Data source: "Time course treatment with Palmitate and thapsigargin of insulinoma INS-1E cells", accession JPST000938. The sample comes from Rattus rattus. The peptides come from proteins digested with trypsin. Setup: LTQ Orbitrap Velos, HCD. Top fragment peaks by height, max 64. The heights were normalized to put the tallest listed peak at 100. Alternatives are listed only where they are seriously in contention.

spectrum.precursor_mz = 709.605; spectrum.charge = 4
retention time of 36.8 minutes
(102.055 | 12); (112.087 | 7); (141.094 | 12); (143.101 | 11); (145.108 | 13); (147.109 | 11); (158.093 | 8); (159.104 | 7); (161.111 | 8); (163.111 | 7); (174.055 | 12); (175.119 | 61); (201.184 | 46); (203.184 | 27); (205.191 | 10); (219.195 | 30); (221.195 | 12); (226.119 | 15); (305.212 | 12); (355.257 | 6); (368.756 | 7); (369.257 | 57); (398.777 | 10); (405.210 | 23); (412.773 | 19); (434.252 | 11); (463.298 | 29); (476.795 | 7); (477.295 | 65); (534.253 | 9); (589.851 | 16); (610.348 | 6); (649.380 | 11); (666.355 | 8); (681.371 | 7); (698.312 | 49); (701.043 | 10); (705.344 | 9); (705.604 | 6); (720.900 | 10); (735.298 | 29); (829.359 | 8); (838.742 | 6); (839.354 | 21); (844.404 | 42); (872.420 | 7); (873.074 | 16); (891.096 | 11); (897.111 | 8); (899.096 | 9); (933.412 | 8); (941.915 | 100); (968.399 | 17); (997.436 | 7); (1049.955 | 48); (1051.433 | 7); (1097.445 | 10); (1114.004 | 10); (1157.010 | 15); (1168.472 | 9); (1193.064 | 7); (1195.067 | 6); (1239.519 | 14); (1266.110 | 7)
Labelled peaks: 102.055 = imm E | 112.087 = imm R-NH3 | 158.093 = y1-NH3+ | 175.119 = y1+ | 226.119 = int. PQ | 305.212 = cleaved tag | 369.257 = b1++ | 405.210 = y3+ | 412.773 = b2++ | 477.295 = b3++ | 534.253 = y4+ | 589.851 = b5++ | 666.355 = b12+++ | 698.312 = y11++ | 705.344 = p-NH3++++ | 705.604 = p-NH3++++ iso1 | 720.900 = b7++ | 735.298 = y5-NH3+ | 829.359 = y13++ | 839.354 = y6+ | 933.412 = y15-NH3++ | 941.915 = y15++ | 968.399 = y7+ | 997.436 = y16-H2O++ | 1049.955 = y17++ | 1097.445 = y8+ | 1168.472 = y9+ | 1239.519 = y10+
Suggested sequence: [+304.2054]-K[+304.2054]SEPQFDRAAEESW[+31.9898]ETER, high
Formula: C107[13C]14H187N33[15N]2O43
Calculated mass: 2834.3932 Da
Matched intensity: 59%
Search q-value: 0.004